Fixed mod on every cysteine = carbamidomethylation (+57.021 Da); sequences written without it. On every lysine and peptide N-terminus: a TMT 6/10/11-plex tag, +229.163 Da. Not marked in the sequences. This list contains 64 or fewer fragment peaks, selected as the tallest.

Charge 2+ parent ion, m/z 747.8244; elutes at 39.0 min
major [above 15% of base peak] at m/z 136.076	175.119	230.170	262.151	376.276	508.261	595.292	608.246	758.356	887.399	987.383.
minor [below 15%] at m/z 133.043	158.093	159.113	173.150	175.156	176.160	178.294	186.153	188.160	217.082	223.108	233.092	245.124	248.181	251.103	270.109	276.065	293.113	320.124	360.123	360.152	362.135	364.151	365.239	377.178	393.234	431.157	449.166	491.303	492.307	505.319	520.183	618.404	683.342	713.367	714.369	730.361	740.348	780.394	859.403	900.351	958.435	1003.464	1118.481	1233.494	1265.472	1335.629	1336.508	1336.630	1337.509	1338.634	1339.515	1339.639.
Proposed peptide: YDSYEACDSR [0.99]
Modifications: only the fixed ones | Formula: C59[13C]4H92N15[15N]O24S | Mass error: +3.1 ppm | Matched intensity: 69% | Precursor neutral mass: 1493.634 Da
Fragment matches:
133.043	Imm-C(cam)
136.076	Imm-Y
158.093	y1-NH3
175.119	y1
223.108	internal SY-CO
230.170	whole tag
233.092	internal SY-H2O
245.124	y2-NH3
251.103	internal SY
262.151	y2
276.065	internal CD
293.113	internal YE
360.152	y3-NH3
364.151	internal YEA
365.239	a1
377.178	y3
393.234	b1
508.261	b2
520.183	y4-NH3
595.292	b3
608.246	y5
730.361	a4
740.348	b4-H2O
758.356	b4
859.403	a5
887.399	b5
900.351	y7
958.435	b6
987.383	y8
1233.494	b8

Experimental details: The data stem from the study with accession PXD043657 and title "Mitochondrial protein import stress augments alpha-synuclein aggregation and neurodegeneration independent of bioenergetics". The sample comes from Mus musculus. Conditions of this sample: material: spinal cord, Triton X-100 insoluble fraction; extract: 0.5% Triton X-100 insoluble fraction. Protease for the digest: trypsin. Which instrument? Orbitrap Fusion Lumos.